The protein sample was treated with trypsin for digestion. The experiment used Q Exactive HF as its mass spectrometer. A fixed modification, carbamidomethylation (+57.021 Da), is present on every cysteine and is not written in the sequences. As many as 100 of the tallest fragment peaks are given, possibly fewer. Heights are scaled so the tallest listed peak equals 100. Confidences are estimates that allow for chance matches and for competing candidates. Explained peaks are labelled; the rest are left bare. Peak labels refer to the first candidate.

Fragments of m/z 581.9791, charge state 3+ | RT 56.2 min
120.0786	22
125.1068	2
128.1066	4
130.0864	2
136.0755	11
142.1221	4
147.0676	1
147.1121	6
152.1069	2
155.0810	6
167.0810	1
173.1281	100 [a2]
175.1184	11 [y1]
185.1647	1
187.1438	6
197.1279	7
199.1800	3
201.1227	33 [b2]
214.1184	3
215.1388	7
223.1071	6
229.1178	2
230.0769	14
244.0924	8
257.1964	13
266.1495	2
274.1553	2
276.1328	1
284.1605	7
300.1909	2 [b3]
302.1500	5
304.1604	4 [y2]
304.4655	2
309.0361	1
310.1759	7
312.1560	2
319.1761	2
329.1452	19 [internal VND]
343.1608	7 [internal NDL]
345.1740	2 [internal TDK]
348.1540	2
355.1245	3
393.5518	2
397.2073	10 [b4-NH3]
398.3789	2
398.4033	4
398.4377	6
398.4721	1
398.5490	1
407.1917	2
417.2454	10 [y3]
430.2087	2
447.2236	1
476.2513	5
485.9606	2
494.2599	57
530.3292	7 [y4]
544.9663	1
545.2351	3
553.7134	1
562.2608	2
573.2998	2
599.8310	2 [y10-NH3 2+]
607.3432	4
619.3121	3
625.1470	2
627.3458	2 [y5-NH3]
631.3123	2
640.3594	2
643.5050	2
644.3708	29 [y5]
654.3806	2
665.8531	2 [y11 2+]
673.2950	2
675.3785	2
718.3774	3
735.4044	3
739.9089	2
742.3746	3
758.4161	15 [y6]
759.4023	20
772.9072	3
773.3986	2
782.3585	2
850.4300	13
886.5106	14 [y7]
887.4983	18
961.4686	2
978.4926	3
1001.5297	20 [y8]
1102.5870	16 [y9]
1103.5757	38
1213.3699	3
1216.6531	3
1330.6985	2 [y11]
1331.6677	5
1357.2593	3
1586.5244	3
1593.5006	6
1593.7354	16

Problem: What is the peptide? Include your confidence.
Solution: SLVNDLTDKNNLLER
Probability correct: 99%
Probable second peptide in the scan: LTSYPGFQDQLPSYK/3 at m/z 581.96, with 147.1121 [y1], 215.1388 [b2], 310.1759 [y2], 494.2599 [y4], 607.3432 [y5], 619.3121 [b6], 735.4044 [y6], 850.4300 [y7], 978.4926 [y8]